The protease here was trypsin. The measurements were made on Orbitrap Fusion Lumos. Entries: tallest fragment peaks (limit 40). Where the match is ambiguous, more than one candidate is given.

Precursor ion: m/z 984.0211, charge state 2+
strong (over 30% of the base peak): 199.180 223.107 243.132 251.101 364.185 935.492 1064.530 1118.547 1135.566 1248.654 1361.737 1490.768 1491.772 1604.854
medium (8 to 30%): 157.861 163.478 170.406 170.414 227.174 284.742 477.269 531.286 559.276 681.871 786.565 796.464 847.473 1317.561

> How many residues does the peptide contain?
Its length is 16 residues.

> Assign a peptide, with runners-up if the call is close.
  SYILEILAEFKEENLR, probability 99%

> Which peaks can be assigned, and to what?
199.180,int(IL-CO)
223.107,a2
227.174,int(IL)
243.132,int(LE)
251.101,b2
364.185,b3
477.269,b4
531.286,y4
935.492,y7
1064.530,y8
1118.547,y9-NH3
1135.566,y9
1248.654,y10
1361.737,y11
1490.768,y12
1491.772,y12 M+1

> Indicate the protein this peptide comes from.
KAP P-loop domain protein (Fjoh_3630, A5FDT3), residues 223 to 238.

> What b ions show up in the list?
b2, b3 and b4.

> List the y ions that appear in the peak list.
y4, y7, y8, y9, y10, y11 and y12.